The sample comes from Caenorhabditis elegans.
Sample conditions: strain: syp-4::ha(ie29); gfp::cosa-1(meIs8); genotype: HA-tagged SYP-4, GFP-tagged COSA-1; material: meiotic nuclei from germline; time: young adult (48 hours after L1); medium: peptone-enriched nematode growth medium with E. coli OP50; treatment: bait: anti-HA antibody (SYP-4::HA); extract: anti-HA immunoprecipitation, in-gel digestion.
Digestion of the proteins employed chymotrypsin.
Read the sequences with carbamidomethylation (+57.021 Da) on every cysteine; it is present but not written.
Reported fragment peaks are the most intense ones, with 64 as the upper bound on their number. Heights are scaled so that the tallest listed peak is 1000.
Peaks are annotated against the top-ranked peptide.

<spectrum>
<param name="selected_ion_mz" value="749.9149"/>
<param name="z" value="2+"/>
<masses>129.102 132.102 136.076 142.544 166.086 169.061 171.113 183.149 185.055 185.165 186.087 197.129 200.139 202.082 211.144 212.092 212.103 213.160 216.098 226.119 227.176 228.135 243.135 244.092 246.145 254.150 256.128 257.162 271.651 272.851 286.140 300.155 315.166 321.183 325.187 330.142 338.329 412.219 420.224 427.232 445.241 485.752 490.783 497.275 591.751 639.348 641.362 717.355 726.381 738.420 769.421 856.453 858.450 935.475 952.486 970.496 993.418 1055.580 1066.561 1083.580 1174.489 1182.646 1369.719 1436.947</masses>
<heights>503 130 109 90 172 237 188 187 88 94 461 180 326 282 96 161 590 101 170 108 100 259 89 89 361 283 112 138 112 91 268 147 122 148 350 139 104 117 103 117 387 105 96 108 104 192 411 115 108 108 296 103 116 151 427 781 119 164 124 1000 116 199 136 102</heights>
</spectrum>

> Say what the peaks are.
132.10 y1 +L
246.15 y2 +N
257.16 b2 +KQ
445.24 b4 +TS
641.36 b6 +PV
769.42 b7 +Q
856.45 b8 +S
970.50 b9 +N
485.75 b9++
1083.58 b10 +I
1182.65 b11 +V
228.14 y2-H2O
300.16 y3-NH3
427.23 b4-H2O
952.49 b9-H2O
1066.56 b10-NH3
1055.58 a10
286.14 int TSP
315.17 int VQS
325.19 int PVQ
330.14 int QSN
412.22 int SPVQ
639.35 int PVQSNI

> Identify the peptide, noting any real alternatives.
KQTSPVQSNIVANL
Probability correct: 99%

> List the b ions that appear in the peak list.
b2, b4, b6, b7, b8, b9, b10 and b11.

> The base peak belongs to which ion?
m/z 1083.580 is identified as b10, representing the first 10 residues (KQTSPVQSNI), charge 1+.

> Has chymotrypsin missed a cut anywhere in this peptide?
No.